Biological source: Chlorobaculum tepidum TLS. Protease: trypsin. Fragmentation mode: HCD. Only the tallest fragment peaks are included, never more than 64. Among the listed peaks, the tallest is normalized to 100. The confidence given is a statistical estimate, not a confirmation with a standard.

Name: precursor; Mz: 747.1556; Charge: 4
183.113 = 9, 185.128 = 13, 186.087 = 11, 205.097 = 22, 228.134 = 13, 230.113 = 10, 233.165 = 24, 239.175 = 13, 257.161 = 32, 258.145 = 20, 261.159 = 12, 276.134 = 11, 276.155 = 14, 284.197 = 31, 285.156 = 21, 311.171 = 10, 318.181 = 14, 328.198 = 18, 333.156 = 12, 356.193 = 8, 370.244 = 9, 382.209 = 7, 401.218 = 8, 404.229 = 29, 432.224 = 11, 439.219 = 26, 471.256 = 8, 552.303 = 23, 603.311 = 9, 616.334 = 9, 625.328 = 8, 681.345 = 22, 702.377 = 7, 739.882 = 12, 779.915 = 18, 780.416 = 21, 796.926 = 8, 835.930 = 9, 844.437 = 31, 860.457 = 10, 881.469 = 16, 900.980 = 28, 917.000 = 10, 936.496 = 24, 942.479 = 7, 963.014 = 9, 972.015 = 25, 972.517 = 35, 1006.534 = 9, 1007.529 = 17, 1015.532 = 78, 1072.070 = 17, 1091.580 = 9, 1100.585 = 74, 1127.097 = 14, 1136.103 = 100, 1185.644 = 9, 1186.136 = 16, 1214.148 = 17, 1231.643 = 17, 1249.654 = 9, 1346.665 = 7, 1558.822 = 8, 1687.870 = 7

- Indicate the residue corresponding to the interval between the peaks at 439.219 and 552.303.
  They sit 113.084 apart, and that matches leucine or isoleucine (L/I) (residue mass 113.084).

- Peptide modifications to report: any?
  No, there is none to report.

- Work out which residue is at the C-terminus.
  K, lysine.

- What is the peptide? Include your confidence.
  VAIFGAGVAGLSAAIELVDRGHTVELYEK
Certainty: 99%

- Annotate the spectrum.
  * 276.155 = y2
* 439.219 = y3
* 552.303 = y4
* 681.345 = y5
* 780.416 = y6
* 881.469 = y7
* 1231.643 = y10
* 1346.665 = y11
* 1558.822 = y13
* 779.915 = y13++
* 1687.870 = y14
* 844.437 = y14++
* 900.980 = y15++
* 936.496 = y16++
* 972.015 = y17++
* 1015.532 = y18++
* 1072.070 = y19++
* 1100.585 = y20++
* 1136.103 = y21++
* 1214.148 = y23++
* 284.197 = b3
* 258.145 = y2-H2O
* 835.930 = y14-NH3++
* 963.014 = y17-H2O++
* 1006.534 = y18-H2O++
* 1091.580 = y20-H2O++
* 1127.097 = y21-H2O++
* 185.128 = internal AI
* 186.087 = internal GAG
* 205.097 = internal FG
* 228.134 = internal AGV
* 230.113 = internal SAA
* 233.165 = internal IF-CO
* 261.159 = internal IF
* 276.134 = internal FGA
* 285.156 = internal GAGV
* 318.181 = internal IFG
* 333.156 = internal FGAG
* 972.517 = y17++ isotope

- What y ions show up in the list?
  y2, y3, y4, y5, y6, y7, y10, y11, y13, y14, y15, y16, y17, y18, y19, y20, y21 and y23.

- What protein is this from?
  Zeta-carotene desaturase (CT1414, Q8KCK1), residues 3 to 31.

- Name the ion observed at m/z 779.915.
  The peak at m/z 779.915 belongs to y13++, i.e. the last 13 residues (LVDRGHTVELYEK), charge 2+.